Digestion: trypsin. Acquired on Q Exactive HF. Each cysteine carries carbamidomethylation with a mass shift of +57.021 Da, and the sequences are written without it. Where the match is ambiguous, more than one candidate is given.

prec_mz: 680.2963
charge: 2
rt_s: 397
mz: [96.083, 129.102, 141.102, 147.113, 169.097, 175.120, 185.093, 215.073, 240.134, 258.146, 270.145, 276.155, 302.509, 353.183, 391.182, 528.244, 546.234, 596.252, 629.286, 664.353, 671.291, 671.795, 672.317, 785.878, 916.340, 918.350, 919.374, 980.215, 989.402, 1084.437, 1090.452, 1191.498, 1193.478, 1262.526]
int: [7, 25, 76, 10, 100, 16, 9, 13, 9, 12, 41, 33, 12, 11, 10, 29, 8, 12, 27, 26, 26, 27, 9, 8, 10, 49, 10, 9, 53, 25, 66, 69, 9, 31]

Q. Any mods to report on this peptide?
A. None to report.

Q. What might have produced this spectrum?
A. PATTACETHDEK [almost certain, 99%]

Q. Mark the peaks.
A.
  147.113 y1 +K
  276.155 y2 +E
  391.182 y3 +D
  528.244 y4 +H
  629.286 y5 +T
  989.402 y8 +ACE
  1090.452 y9 +T
  1191.498 y10 +T
  596.252 y10++
  1262.526 y11 +A
  169.097 b2 +PA
  270.145 b3 +T
  1084.437 b10
  129.102 y1-H2O
  258.146 y2-H2O
  353.183 b4-H2O
  141.102 a2
  671.291 prec-H2O++
  671.795 prec-H2O++ isotope

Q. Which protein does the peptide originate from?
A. Succinate dehydrogenase cytochrome b560 subunit, mitochondrial (100114948, A0A7M7QNQ1), residues 45 to 56 (other genes whose proteins hold it: 1).

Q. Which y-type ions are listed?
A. y1, y2, y3, y4, y5, y8, y9, y10 and y11.